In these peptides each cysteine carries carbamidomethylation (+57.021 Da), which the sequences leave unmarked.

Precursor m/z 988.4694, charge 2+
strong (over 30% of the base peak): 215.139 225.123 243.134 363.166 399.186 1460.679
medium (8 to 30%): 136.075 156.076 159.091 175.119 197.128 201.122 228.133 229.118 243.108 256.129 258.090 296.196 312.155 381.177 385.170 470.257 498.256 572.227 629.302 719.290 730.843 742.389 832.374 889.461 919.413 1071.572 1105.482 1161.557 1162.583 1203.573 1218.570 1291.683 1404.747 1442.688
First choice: EISSVPCWQFISWISH
Estimated probability: 99%
Next best: none
Formula: C92H130N22O25S
Calculated monoisotopic mass: 1974.9298 Da
Explained intensity: 59%
Bonds covered: 7 of 15
Species: Homo sapiens
Order not shown by the fragments: E1-I2, S3-V5, P6-Q9, S12-I14
Peak assignments:
* 156.076 = y1
* 159.091 = imm W
* 197.128 = int(VP)
* 201.122 = int(IS)
* 215.139 = a2
* 225.123 = b2-H2O
* 243.108 = y2
* 243.134 = b2
* 258.090 = int(PC)
* 312.155 = b3-H2O
* 399.186 = b4-H2O
* 498.256 = b5-H2O
* 572.227 = int(PCWQ)
* 629.302 = y5
* 730.843 = y11++
* 742.389 = y6
* 889.461 = y7
* 1460.679 = y11

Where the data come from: Organism: Homo sapiens. These are HCD spectra.